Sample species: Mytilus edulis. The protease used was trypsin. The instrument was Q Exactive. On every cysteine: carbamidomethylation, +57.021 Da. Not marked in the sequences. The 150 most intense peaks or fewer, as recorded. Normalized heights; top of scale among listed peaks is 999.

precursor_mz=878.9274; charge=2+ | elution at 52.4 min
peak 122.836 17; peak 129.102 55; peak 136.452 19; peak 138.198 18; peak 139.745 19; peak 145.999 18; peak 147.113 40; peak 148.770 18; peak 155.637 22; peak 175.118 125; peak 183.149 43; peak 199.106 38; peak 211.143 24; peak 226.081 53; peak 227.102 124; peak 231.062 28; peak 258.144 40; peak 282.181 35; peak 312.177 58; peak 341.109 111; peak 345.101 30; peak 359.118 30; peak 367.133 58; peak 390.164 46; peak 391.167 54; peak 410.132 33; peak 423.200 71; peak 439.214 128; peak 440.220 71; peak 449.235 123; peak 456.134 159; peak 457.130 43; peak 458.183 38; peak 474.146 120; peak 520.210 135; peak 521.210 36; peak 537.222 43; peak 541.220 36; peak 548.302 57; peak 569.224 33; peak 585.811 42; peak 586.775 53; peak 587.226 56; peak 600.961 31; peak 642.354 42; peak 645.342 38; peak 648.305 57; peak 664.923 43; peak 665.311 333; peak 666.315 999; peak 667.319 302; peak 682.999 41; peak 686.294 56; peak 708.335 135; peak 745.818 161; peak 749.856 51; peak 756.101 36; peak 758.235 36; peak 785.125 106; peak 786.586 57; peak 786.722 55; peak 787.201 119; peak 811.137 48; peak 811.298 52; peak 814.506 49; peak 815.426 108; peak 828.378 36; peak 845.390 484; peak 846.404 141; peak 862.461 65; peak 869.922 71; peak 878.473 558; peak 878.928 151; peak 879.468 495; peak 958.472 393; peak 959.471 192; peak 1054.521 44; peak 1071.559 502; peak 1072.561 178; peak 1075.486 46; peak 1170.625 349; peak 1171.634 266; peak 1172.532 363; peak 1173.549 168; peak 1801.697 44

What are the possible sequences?
ENDDIVILHCVHHR [99%]

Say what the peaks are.
175.118 is y1; 226.081 is b2-H2O; 312.177 is y2; 341.109 is b3-H2O; 345.101 is int NDD; 359.118 is b3; 449.235 is y3; 456.134 is b4-H2O; 458.183 is int NDDI; 474.146 is b4; 548.302 is y4; 569.224 is b5-H2O; 585.811 is y9^2; 587.226 is b5; 642.354 is y10^2; 686.294 is b6; 708.335 is y5; 845.390 is y6; 869.922 is parent-H2O^2; 878.928 is parent^2; 958.472 is y7; 959.471 is y7 M+1; 1054.521 is y8-NH3; 1071.559 is y8; 1072.561 is y8 M+1; 1170.625 is y9; 1171.634 is y9 M+1